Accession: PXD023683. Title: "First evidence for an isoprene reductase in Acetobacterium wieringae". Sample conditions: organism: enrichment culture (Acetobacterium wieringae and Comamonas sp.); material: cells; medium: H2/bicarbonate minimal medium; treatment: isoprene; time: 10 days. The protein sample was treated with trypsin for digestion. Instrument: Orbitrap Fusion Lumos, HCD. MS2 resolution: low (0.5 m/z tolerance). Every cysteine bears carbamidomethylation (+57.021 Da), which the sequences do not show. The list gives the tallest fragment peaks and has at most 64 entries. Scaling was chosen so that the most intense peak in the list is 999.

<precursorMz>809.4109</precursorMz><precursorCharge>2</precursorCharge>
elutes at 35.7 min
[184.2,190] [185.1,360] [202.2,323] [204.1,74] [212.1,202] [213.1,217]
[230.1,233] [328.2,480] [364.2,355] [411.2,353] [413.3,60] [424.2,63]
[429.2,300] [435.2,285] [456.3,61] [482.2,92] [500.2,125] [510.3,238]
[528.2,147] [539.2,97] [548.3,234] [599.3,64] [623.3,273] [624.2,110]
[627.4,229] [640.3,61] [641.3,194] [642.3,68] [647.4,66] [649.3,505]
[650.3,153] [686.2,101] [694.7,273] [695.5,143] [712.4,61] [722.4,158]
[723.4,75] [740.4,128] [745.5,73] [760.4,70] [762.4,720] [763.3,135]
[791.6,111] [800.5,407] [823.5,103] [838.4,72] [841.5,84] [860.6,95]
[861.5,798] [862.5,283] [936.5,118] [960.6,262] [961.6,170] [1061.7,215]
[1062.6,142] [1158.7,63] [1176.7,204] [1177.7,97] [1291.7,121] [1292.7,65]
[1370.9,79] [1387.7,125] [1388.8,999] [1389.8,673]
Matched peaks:
y2+	204.1
y3+	364.2
y4+	435.2
y5+	548.3
y6+	649.3
y7+	762.4
y8+	861.5
y9+	960.6
y10+	1061.7
y11+	1176.7
y12+	1291.7
y13+	1388.8
b2+	230.1
y11-H2O+	1158.7
b2-H2O+	212.1
b2-NH3+	213.1
b4-H2O+	424.2
b5-H2O+	539.2
b6-H2O+	640.3
b6-NH3+	641.3
b7-NH3+	740.4
b8-H2O+	838.4
a2+	202.2
prec-H2O++	800.5
b6-NH3+ M+1	642.3
y6+ M+1	650.3
y7+ M+1	763.3
y8+ M+1	862.5
y9+ M+1	961.6
y10+ M+1	1062.6
y11+ M+1	1177.7
y12+ M+1	1292.7
y13+ M+1	1389.8
Leading candidate: QTPDDTVVLTLACGK - secure, 99%
Modifications: only the fixed ones | Elemental formula: C68H116N18O25S | Error: -0.4 ppm | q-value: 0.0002 | Precursor neutral mass: 1616.807 Da | Order not fixed by the main ion series: Q1-T2, G14-K15